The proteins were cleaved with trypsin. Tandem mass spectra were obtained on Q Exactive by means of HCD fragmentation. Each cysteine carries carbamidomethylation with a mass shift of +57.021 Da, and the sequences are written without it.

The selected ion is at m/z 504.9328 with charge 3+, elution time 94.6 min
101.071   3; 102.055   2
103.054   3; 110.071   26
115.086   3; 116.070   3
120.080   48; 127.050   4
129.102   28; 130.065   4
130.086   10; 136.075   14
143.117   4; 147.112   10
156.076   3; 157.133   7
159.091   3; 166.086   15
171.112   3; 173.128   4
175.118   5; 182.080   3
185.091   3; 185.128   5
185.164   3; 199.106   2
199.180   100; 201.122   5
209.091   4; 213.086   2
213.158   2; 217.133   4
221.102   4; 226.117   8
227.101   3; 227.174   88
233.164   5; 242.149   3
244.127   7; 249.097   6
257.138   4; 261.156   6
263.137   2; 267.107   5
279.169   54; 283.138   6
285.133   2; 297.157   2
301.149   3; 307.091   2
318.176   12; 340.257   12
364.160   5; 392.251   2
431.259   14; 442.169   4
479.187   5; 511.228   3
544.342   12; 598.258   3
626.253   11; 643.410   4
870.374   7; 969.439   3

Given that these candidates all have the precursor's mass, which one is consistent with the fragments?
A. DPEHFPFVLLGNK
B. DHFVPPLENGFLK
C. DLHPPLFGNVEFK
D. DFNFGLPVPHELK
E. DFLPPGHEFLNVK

A, peptide DPEHFPFVLLGNK. A count of matched b and y ions gives 11 for A, 2 for B, 1 for C, 1 for D and 1 for E.

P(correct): 0.99
Identified fragments: 102.055 -> imm. E, 110.071 -> imm. H, 120.080 -> imm. F, 129.102 -> y(1)-H2O, 130.086 -> y(1)-NH3, 147.112 -> y(1), 185.091 -> a(2), 213.086 -> b(2), 244.127 -> y(2)-NH3, 261.156 -> y(2), 301.149 -> y(3)-NH3, 318.176 -> y(3), 364.160 -> int. PEH, 431.259 -> y(4), 479.187 -> b(4), 511.228 -> int. PEHF, 544.342 -> y(5), 598.258 -> a(5), 626.253 -> b(5), 643.410 -> y(6), 870.374 -> b(7), 969.439 -> b(8)